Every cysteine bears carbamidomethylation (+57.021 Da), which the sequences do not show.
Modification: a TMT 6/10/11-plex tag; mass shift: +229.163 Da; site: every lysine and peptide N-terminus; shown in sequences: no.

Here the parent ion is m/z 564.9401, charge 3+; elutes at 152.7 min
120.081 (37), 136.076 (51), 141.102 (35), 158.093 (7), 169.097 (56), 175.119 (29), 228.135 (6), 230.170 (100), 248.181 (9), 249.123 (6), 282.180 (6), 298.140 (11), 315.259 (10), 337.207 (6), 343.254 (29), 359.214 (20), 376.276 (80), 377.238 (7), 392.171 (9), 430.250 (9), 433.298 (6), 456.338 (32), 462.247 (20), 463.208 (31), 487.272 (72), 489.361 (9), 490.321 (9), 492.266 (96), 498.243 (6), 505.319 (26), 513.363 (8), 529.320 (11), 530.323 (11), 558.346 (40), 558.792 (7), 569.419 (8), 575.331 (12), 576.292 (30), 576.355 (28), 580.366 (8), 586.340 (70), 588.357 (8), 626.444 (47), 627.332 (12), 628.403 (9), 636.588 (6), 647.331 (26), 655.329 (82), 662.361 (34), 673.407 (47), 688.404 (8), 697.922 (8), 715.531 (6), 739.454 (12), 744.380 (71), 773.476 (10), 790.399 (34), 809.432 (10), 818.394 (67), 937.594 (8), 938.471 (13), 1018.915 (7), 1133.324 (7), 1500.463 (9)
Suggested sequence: FDYYMPAIAGCR - very strong, 99%
Mods: only the fixed ones
Monoisotopic mass: 1691.8003 Da
Explained intensity: 43%
Bonds covered: 10 of 11
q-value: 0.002
Protein: Adenosine deaminase (ADA, P00813)
Taxon: Homo sapiens
Stretches of unproven order: G10-C11
What each peak is:
| m/z | ion |
|---|---|
| 175.12 | y1 |
| 392.17 | y3 |
| 463.21 | y4 |
| 576.29 | y5 |
| 647.33 | y6 |
| 744.38 | y7 |
| 377.24 | b1 |
| 492.27 | b2 |
| 655.33 | b3 |
| 818.39 | b4 |
| 158.09 | y1-NH3 |
| 627.33 | a3 |
| 790.40 | a4 |
| 282.18 | PAI internal |
| 120.08 | immonium F |
| 136.08 | immonium Y |
| 230.17 | tag ion |

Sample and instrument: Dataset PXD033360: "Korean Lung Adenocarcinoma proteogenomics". The analysed material came from Homo sapiens. Conditions of this sample: material: lung tissue; clinical group: never-smoker lung adenocarcinoma without EGFR or ALK alteration; extract: tryptic peptides, high-pH reversed-phase fraction, global proteome; fraction: 12. Cleavage enzyme: trypsin. Setup: Q Exactive, HCD.